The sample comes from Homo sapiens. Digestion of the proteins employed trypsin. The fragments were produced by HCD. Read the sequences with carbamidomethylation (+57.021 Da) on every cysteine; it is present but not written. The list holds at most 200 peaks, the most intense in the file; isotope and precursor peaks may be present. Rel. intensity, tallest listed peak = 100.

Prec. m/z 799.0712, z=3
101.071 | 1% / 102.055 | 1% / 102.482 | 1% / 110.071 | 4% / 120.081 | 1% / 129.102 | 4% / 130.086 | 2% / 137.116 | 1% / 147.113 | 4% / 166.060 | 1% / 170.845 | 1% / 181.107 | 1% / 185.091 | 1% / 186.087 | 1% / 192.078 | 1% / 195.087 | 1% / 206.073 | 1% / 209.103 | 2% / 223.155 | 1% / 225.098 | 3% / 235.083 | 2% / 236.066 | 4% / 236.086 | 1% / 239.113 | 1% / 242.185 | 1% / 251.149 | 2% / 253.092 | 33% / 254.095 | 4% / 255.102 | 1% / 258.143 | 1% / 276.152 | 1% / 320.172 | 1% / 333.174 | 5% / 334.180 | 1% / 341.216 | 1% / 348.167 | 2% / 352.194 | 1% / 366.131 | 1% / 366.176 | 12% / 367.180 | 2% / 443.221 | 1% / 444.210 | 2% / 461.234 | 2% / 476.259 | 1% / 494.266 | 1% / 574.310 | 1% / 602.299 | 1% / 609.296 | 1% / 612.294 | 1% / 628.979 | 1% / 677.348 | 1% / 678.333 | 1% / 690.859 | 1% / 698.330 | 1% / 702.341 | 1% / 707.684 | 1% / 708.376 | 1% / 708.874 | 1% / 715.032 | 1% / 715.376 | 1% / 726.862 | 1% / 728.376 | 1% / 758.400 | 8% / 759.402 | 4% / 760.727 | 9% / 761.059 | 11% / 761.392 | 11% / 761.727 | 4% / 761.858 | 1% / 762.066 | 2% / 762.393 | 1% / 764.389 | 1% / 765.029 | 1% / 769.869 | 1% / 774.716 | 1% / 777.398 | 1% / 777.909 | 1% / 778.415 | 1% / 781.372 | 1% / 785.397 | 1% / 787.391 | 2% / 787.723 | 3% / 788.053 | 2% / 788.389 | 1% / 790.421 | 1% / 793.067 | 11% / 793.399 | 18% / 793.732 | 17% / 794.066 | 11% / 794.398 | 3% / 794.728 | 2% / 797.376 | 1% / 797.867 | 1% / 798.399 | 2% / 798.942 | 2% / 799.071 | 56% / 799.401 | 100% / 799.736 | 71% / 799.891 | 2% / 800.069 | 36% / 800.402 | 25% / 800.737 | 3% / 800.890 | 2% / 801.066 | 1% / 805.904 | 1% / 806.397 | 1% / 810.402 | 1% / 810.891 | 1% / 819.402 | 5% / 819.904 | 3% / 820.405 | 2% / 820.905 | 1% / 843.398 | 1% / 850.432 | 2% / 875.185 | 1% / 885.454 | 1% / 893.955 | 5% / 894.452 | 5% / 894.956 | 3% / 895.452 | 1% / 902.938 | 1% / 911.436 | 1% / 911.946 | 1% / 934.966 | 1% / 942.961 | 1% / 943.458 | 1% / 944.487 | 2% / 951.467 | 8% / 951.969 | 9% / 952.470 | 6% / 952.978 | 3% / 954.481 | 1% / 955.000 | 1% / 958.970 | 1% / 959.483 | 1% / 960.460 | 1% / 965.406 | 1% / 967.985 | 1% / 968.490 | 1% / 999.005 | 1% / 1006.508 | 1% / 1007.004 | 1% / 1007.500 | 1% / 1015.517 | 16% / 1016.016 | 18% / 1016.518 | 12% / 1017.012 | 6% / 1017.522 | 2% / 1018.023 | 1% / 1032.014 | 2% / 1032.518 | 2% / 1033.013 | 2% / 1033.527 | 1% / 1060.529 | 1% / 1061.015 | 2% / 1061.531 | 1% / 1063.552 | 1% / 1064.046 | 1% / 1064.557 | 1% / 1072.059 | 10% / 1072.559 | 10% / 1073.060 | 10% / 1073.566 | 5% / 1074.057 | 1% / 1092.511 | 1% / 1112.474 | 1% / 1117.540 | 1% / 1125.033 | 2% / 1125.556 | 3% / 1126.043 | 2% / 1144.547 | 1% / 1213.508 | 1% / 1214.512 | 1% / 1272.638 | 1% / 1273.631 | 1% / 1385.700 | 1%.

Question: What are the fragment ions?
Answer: 147.113 -> y1; 276.152 -> y2; 333.174 -> y3; 461.234 -> y4; 574.310 -> y5; 758.400 -> y7; 708.376 -> y13(2+); 850.432 -> y15(2+); 893.955 -> y16(2+); 951.467 -> y17(2+); 1015.517 -> y18(2+); 677.348 -> y18(3+); 1072.059 -> y19(2+); 760.727 -> y20(3+); 253.092 -> b2; 366.176 -> b3; 494.266 -> b4; 609.296 -> b5; 843.398 -> b7; 769.869 -> b13(2+); 819.402 -> b14(2+); 911.436 -> b16(2+); 967.985 -> b17(2+); 1032.014 -> b18(2+); 1060.529 -> b19(2+); 1125.033 -> b20(2+); 129.102 -> y1-18; 130.086 -> y1-17; 258.143 -> y2-18; 443.221 -> y4-18; 444.210 -> y4-17; 942.961 -> y17-17(2+); 1006.508 -> y18-18(2+); 1007.004 -> y18-17(2+); 1063.552 -> y19-17(2+); 235.083 -> b2-18; 348.167 -> b3-18; 476.259 -> b4-18; 810.402 -> b14-18(2+); 810.891 -> b14-17(2+); 902.938 -> b16-17(2+); 958.970 -> b17-18(2+); 225.098 -> a2; 793.067 -> prec-18(3+); 793.399 -> prec-17(3+); 799.071 -> prec(3+); 185.091 -> PS internal; 186.087 -> QG internal; 223.155 -> HI-28 internal; 242.185 -> IK internal; 251.149 -> HI internal; 612.294 -> PSLQGE internal; 101.071 -> Q immonium; 102.055 -> E immonium; 110.071 -> H immonium; 120.081 -> F immonium; 236.086 -> b2-18+i; 254.095 -> b2+i; 334.180 -> y3+i; 367.180 -> b3+i; 708.874 -> y13(2+)+i; 759.402 -> y7+i; 761.059 -> y20(3+)+i; 761.392 -> y20(3+)+2i; 761.727 -> y20(3+)+3i; 793.732 -> prec-17(3+)+i; 794.066 -> prec-17(3+)+2i; 794.398 -> prec-17(3+)+3i; 799.401 -> prec(3+)+i; 799.736 -> prec(3+)+2i; 800.069 -> prec(3+)+3i; 819.904 -> b14(2+)+i; 820.405 -> b14(2+)+2i; 820.905 -> b14(2+)+3i; 894.452 -> y16(2+)+i; 894.956 -> y16(2+)+2i; 895.452 -> y16(2+)+3i; 911.946 -> b16(2+)+i; 943.458 -> y17-17(2+)+i; 951.969 -> y17(2+)+i; 952.470 -> y17(2+)+2i; 952.978 -> y17(2+)+3i; 1007.500 -> y18-17(2+)+i; 1016.016 -> y18(2+)+i; 1016.518 -> y18(2+)+2i; 1017.012 -> y18(2+)+3i; 1032.518 -> b18(2+)+i; 1033.013 -> b18(2+)+2i; 1064.046 -> y19-17(2+)+i; 1064.557 -> y19-17(2+)+2i; 1072.559 -> y19(2+)+i; 1073.060 -> y19(2+)+2i; 1073.566 -> y19(2+)+3i

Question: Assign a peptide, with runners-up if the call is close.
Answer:
1) DHIKDSFHSLRDSVPSLQGEK (99%)